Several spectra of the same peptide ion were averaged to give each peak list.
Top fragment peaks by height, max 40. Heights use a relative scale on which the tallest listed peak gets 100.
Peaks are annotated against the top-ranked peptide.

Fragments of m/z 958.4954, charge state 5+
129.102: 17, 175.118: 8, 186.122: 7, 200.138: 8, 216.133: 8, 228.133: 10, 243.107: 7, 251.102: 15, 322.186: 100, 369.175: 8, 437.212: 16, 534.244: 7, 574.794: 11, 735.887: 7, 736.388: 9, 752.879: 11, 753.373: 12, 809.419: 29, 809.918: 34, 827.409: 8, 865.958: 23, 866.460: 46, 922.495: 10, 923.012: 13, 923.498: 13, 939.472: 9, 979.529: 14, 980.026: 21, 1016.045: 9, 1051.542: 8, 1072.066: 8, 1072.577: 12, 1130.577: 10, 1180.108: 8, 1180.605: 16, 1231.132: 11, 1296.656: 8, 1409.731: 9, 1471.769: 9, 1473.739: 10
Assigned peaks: y1 at 175.118; internal LN-CO at 200.138; internal SK at 216.133; internal LN at 228.133; internal NQ at 243.107; a2 at 251.102; y2 at 322.186; y3 at 437.212; y10²⁺ at 574.794; y13²⁺ at 752.879; y13²⁺ iso1 at 753.373; y14²⁺ at 809.419; y14²⁺ iso1 at 809.918; y15²⁺ at 865.958; y15²⁺ iso1 at 866.460; y16²⁺ at 922.495; y16²⁺ iso1 at 923.012; y17²⁺ at 979.529; y17²⁺ iso1 at 980.026; b17²⁺ at 1051.542; y19²⁺ at 1072.066; y19²⁺ iso1 at 1072.577; y10-H2O at 1130.577; y21²⁺ at 1180.108; y21²⁺ iso1 at 1180.605
Possible identities: {"DYSKYYKTIDDLKNQILNLTTDNANILLQIDNARLAADDFR": "fairly confident"}
Molecular formula: C211H335N57O70 | Monoisotopic mass: 4787.4406 Da | Intensity explained: 77% | Backbone bonds with an ion: 12 of 40 | Protein's organism: Homo sapiens

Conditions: The origin of the sample is Homo sapiens. For these spectra the fragmentation method was HCD.